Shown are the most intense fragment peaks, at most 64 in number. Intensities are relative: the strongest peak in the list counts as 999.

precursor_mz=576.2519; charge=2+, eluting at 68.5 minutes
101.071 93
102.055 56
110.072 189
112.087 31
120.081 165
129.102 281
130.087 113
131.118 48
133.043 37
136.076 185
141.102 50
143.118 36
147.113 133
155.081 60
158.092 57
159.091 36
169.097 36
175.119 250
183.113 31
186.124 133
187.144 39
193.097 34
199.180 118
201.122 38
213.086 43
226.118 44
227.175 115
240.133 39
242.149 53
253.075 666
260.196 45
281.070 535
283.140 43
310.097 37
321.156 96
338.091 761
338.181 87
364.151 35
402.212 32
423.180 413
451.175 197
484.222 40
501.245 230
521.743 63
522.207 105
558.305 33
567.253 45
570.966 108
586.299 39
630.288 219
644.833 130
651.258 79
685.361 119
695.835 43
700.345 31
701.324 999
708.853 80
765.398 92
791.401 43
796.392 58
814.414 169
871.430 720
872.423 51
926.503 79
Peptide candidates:
1. C(+39.99)HGIAEYYR, 75%
Observed mass: 1150.489 Da
Fragment ions:
m/z 102.055: imm. E
m/z 110.072: imm. H
m/z 112.087: imm. R-NH3
m/z 136.076: imm. Y
m/z 158.092: y1-NH3+
m/z 175.119: y1+
m/z 242.149: GIA internal
m/z 253.075: a2+
m/z 281.070: b2+
m/z 310.097: a3+
m/z 321.156: y2-NH3+
m/z 338.091: b3+
m/z 338.181: y2+
m/z 364.151: AEY internal
m/z 423.180: a4+
m/z 451.175: b4+
m/z 484.222: y3-NH3+
m/z 501.245: y3+
m/z 522.207: b5+
m/z 630.288: y4+
m/z 651.258: b6+
m/z 701.324: y5+
m/z 796.392: y6-H2O+
m/z 814.414: y6+
m/z 871.430: y7+

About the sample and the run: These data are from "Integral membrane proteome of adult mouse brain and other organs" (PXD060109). Sample source (organism): Mus musculus. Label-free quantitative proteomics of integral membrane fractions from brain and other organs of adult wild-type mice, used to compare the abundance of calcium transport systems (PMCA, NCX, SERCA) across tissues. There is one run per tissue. The sample: genotype: wild type; material: forebrain; extract: integral membrane fraction (carbonate-extracted); time: adult. The digest was prepared with trypsin.